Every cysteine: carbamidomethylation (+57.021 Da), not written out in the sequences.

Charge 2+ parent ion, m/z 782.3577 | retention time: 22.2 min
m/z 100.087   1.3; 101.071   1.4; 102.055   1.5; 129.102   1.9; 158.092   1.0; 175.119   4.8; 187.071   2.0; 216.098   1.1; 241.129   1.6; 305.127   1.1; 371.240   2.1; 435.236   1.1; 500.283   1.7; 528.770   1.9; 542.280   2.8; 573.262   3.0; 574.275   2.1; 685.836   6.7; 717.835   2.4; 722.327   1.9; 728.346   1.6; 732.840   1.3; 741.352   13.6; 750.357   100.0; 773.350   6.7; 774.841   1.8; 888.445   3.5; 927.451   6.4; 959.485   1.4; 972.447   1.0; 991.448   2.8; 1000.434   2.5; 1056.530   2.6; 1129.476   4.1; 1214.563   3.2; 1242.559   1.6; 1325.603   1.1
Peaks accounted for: y1 +R (175.119) | y3 +IM[Oxidation] (435.236) | y8 (991.448) | y9++ +R (574.275) | y12++ +TGE (717.835) | b5 (573.262) | b9 (1000.434) | b10 +E (1129.476) | b11 +I (1242.559) | y1-NH3 (158.092) | y2-NH3 (305.127) | y3-CH4SO (371.240) | y4-CH4SO (500.283) | y8-CH4SO (927.451) | y9-CH4SO++ (542.280) | y12-CH4SO++ (685.836) | b12-CH4SO (1325.603) | a1 (102.055) | a11 (1214.563) | prec-CH4SO++ (750.357) | prec-H2O++ (773.350)
Likeliest peptide: ETGERPSNEEIM[Oxidation]R [99%]
PTMs: oxidation on M12 | Elemental formula: C61H102N20O26S | Precursor mass error: +0.9 ppm | Bond coverage: 7 of 12 | Precursor neutral mass: 1562.701 Da

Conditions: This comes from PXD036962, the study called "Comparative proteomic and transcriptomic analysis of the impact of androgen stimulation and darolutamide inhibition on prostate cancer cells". Sample: Homo sapiens. Protease for the digest: trypsin. Acquisition details: instrument Q Exactive Plus, fragmentation HCD.